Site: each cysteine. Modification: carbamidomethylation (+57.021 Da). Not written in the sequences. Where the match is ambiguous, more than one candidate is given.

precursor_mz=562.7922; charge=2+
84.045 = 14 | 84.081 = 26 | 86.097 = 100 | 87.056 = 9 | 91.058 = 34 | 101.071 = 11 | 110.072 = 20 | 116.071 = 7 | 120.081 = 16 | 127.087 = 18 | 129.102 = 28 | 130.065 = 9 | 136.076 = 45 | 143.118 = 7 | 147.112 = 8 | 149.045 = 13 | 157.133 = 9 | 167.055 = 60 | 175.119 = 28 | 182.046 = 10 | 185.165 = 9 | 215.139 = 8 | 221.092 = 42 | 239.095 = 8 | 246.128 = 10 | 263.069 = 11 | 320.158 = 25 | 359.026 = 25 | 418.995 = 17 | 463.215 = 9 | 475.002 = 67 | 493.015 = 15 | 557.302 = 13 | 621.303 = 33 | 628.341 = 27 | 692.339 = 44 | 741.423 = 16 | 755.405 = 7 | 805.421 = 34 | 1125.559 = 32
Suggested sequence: YGVIAGEM(+15.99)IR - secure
Chemical formula: C49H81N13O15S
Matched intensity: 45%
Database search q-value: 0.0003
Taxon: Pseudomonas aeruginosa
Measured neutral mass: 1123.570 Da
Order not fixed by the main ion series: Y1-G2, G6-I9
Identified fragments: y1 +R at 175.119, y5 at 621.303, y6 +A at 692.339, y7 +I at 805.421, b2 +YG at 221.092, b3 +V at 320.158, y5-CH4SO at 557.302, y6-CH4SO at 628.341, y7-CH4SO at 741.423, imm E-H2O at 84.045, imm L/I at 86.097, imm Y at 136.076

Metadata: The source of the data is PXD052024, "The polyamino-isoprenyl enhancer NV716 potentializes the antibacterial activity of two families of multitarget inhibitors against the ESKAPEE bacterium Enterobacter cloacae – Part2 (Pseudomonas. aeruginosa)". Derived from Pseudomonas aeruginosa BWHPSA046. Digestion of the proteins employed trypsin. What were the spectra measured on? Q Exactive Plus. Charge deconvolution was applied to those fragments whose charge was readable.